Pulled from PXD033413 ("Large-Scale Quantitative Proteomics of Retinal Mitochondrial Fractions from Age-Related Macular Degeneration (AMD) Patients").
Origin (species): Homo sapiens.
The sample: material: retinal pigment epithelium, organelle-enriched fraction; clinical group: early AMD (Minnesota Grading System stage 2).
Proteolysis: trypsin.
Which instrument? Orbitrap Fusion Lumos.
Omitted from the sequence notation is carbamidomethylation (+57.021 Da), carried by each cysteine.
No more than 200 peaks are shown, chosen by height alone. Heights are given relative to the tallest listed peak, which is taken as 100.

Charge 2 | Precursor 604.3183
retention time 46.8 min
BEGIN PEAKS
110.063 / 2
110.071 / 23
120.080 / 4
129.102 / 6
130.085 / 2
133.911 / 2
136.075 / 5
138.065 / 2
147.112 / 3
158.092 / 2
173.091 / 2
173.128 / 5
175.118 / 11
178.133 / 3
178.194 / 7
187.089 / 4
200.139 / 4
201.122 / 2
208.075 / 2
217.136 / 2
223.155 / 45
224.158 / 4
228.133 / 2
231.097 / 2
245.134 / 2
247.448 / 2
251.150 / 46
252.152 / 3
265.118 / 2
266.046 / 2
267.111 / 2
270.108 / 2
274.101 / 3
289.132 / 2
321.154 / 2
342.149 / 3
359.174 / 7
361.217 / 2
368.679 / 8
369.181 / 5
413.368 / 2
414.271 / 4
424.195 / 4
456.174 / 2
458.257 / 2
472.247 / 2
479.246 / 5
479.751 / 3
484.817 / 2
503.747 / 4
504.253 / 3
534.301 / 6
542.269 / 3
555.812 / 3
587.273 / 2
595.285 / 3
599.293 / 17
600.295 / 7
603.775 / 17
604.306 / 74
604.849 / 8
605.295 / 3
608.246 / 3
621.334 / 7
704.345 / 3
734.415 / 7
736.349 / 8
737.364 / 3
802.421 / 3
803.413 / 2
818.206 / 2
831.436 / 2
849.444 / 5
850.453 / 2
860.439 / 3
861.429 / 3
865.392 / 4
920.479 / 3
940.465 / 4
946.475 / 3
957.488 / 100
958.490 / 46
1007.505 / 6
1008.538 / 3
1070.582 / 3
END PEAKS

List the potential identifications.
HLPGVNFPGNR
Assignment confidence: very high
Competing matches: none

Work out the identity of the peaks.
957.488 → y(9)
958.490 → y(9) isotope
251.150 → b(2)
223.155 → a(2)
110.071 → immonium H
175.118 → y(1)
479.246 → y(9)++
120.080 → immonium F
940.465 → y(9)-NH3
224.158 → a(2) isotope
479.751 → y(9)++ isotope
860.439 → y(8)
704.345 → y(6)
252.152 → b(2) isotope
803.413 → y(7)
158.092 → y(1)-NH3
Probably co-isolated: EASADLSPYVR, charge 2, m/z 604.30; its peaks: y(4) 534.301, y(5) 621.334, y(6) 734.415, y(7) 849.444, y(8) 920.479